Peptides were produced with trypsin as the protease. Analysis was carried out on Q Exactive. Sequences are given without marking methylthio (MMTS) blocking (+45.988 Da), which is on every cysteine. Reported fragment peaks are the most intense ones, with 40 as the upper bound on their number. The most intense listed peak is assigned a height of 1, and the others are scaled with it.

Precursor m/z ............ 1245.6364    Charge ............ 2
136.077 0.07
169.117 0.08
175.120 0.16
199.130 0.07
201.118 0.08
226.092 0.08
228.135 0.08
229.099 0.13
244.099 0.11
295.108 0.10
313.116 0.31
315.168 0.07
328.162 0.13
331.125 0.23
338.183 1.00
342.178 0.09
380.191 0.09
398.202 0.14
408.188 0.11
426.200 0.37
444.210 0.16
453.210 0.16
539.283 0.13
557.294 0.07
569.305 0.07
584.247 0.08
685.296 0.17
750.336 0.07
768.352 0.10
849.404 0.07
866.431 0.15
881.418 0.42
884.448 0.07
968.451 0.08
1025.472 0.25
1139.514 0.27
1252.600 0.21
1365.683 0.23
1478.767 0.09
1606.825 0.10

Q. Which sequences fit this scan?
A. ENSLINNVQILLNGSPVTMDYR, 99%

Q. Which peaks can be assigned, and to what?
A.
* 338.183 = y2
* 881.418 = y7
* 426.200 = b4-H2O
* 313.116 = b3-H2O
* 1139.514 = y10
* 1025.472 = y9
* 1365.683 = y12
* 331.125 = b3
* 1252.600 = y11
* 685.296 = y5
* 444.210 = b4
* 175.120 = y1
* 453.210 = y3
* 866.431 = b8-H2O
* 328.162 = internal NNV
* 539.283 = b5-H2O
* 1606.825 = y14
* 768.352 = b7-NH3
* 342.178 = internal INN
* 1478.767 = y13
* 968.451 = y8
* 228.135 = internal IN
* 584.247 = y4
* 136.077 = imm. Y
* 557.294 = b5
* 315.168 = internal NSL
* 884.448 = b8

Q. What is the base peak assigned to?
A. What appears at m/z 338.183 is y2, namely the last 2 residues (YR), charge 1+.

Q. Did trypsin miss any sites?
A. None.

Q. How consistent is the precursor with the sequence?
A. The deviation from the calculated m/z of 1245.6365 is -0.1 ppm.

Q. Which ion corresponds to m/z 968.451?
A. The ion y8 gives the peak at m/z 968.451; it corresponds to the last 8 residues (SPVTMDYR), charge 1+.